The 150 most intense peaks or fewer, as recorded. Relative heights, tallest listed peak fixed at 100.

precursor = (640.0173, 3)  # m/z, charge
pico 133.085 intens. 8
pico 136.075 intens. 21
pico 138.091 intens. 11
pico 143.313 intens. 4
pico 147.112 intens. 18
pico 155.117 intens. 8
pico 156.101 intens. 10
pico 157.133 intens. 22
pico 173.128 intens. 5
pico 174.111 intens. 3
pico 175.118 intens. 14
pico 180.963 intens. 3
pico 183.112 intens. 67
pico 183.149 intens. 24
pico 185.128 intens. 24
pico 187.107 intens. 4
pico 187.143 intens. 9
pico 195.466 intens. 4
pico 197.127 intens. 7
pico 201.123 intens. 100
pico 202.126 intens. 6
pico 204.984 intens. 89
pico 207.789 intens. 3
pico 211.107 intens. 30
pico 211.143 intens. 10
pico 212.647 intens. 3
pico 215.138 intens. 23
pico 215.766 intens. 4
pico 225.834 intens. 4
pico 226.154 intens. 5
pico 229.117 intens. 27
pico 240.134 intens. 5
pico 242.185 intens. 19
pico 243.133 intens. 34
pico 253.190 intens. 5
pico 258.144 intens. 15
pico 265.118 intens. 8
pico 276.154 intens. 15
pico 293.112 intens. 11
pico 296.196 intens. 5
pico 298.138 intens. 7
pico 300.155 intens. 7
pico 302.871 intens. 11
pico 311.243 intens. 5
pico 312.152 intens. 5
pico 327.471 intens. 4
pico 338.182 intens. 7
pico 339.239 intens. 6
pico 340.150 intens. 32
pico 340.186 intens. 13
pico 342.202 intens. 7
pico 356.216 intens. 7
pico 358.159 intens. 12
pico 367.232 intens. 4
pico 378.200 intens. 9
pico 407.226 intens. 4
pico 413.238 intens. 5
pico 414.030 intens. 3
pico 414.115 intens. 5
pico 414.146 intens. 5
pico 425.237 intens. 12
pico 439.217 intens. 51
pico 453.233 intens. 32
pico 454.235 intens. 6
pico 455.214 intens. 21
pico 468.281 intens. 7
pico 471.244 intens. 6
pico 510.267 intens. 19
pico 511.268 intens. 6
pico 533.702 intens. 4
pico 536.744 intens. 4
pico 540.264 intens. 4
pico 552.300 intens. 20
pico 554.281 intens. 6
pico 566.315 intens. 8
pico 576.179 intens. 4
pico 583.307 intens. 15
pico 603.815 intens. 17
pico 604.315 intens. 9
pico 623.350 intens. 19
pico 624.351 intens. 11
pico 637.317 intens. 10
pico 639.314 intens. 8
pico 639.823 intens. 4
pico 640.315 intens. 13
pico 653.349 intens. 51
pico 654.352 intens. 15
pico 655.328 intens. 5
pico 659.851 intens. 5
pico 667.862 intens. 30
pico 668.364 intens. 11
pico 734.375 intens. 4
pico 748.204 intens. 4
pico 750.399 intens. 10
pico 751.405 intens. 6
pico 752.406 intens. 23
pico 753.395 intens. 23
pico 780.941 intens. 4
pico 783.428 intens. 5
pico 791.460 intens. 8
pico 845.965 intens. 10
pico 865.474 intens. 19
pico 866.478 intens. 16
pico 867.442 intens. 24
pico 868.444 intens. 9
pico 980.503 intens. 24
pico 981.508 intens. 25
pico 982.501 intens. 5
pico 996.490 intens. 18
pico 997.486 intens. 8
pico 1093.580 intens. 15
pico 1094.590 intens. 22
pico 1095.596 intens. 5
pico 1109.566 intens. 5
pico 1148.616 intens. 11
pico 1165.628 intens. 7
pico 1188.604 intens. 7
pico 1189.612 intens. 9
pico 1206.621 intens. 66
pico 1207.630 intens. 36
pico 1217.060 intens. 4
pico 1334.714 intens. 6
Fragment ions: y1 at 147.112; y2 at 276.154; y3 at 439.217; y4 at 552.300; y5 at 653.349; y7 at 867.442; y8 at 996.490; y9 at 1109.566; y10 at 1206.621; y10 2+ at 603.815; y11 at 1334.714; y11 2+ at 667.862; y13 2+ at 780.941; b2 at 229.117; b3 at 358.159; b4 at 471.244; y2-H2O at 258.144; y10-H2O at 1188.604; b2-H2O at 211.107; b3-H2O at 340.150; b4-H2O at 453.233; b5-H2O at 566.315; b7-H2O at 791.460; b10-H2O at 1148.616; a2 at 201.123; int(PI-CO) at 183.149; int(TI-CO) at 187.143; int(TI-H2O) at 197.127; int(PI) at 211.143; int(TI) at 215.138; int(KP) at 226.154; int(LK) at 242.185; int(EL) at 243.133; int(YE-CO) at 265.118; int(YE) at 293.112; int(LKP) at 339.239; int(PIE) at 340.186; int(VEL) at 342.202; int(ELL) at 356.216; int(TIY) at 378.200; int(PIED) at 455.214; int(KPIE) at 468.281; int(PIEDV) at 554.281; int(PIEDVT) at 655.328; Y immonium at 136.075; a2 isotope at 202.126; b4-H2O isotope at 454.235; y10 2+ isotope at 604.315; y5 isotope at 654.352; y11 2+ isotope at 668.364; y7 isotope at 868.444; y8 isotope at 997.486; y10-H2O isotope at 1189.612; y10 isotope at 1207.630
Interpretation: EVELLKPIEDVTIYEK (firm, 99%)
Mods: none | Molecular formula: C88H144N18O29 | Monoisotopic mass: 1917.0347 Da | Precursor error: -2.4 ppm | Matched intensity: 57% | Cleavages seen: 13 of 15 | Species: Mus musculus | Observed mass: 1917.030 Da

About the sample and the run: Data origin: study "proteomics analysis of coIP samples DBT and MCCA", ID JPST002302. The sample derives from Mus musculus. Sample conditions: treatment: anti-MCCA antibody pull-down. Proteins were digested with trypsin. Peptides were fragmented with HCD and the spectra were recorded on Q Exactive.